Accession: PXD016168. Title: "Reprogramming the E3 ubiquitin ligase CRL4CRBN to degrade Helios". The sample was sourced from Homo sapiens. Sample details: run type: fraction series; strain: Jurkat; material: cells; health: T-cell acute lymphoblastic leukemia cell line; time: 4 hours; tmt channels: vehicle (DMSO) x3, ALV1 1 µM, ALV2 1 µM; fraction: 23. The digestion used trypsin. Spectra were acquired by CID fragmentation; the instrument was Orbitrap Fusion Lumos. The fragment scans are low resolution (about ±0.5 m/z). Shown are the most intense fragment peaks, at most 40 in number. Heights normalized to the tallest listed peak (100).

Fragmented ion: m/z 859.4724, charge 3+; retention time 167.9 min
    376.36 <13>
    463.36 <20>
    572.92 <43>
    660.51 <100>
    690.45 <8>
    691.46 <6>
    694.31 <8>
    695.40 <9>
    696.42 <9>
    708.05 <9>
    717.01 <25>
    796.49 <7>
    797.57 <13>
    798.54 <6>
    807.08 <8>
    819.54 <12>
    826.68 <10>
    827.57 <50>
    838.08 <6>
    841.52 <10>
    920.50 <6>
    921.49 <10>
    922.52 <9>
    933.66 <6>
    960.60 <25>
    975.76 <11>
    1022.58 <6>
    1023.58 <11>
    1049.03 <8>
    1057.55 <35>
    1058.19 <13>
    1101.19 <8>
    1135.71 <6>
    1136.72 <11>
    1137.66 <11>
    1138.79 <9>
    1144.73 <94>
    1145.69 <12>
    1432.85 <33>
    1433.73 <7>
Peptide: (tmt)-M(ox)NSLGLVTSNGLPEVENLSK(tmt)
Estimated confidence: 90%
Could also be: n/a
Modified residues: a TMT 6/10/11-plex tag on the N-terminus, oxidation on M1 and a TMT 6/10/11-plex tag on K20; Chemical formula: C105[13C]8H192N26[15N]2O37S; Matched intensity: 63%; Protein: Retinoblastoma-associated protein (RB1, P06400); Precursor neutral mass: 2575.395 Da; Termini: one end was not made by the enzyme
Assignments: b11^2+ (660.51); y8 (1144.73); y8^2+ (572.92); b18^2+ (1057.55); b12 (1432.85); b7 (960.60); b12^2+ (717.01); y2 (463.36); y1 (376.36); y8 M+1 (1145.69); y5 (819.54); b12-H2O^2+ (708.05); y4 (690.45); b12 M+1 (1433.73); b4 (691.46)